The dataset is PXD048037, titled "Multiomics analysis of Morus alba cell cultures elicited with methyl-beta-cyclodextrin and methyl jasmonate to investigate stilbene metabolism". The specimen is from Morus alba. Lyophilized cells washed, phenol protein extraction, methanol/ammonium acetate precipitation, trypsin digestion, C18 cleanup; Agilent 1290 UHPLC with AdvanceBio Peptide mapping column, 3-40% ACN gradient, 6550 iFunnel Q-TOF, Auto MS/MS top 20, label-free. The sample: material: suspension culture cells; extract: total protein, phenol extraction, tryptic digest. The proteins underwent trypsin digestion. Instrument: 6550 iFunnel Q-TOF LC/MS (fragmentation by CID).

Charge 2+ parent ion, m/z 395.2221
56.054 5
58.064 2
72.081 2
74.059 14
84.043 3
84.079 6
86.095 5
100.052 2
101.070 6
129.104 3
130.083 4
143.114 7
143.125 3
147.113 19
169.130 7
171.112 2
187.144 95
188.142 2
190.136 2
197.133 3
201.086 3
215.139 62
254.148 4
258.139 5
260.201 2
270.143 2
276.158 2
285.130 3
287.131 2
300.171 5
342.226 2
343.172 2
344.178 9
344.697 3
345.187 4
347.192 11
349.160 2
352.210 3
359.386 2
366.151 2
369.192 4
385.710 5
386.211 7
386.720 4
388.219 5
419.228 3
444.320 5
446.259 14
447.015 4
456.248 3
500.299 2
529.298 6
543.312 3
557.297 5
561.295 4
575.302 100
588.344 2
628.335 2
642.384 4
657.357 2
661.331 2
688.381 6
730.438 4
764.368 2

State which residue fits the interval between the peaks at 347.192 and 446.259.
The gap equals 99.067 and corresponds to valine (V), which has a residue mass of 99.068.

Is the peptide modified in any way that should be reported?
No modifications to list.

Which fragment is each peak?
y1 147.11
y2 276.16
y3 347.19
y4 446.26
y5 575.30
y6 688.38
y6^2 344.70
b2 215.14
b3 344.18
y5-18 557.30
a1 74.06
a2 187.14
precursor-18^2 386.21
int VA 171.11
int AE 201.09
imm V 72.08
imm E-18 84.04
imm K-17 84.08
imm L/I 86.10

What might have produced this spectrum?
TLEVAEK
Probability correct: 99%
Lower-ranked matches: none found

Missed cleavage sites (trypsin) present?
Zero missed sites.

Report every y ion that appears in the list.
y1, y2, y3, y4, y5 and y6.

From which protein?
Fructose-bisphosphate aldolase (L484_025843, W9R2N5, Morus notabilis), residues 231 to 237.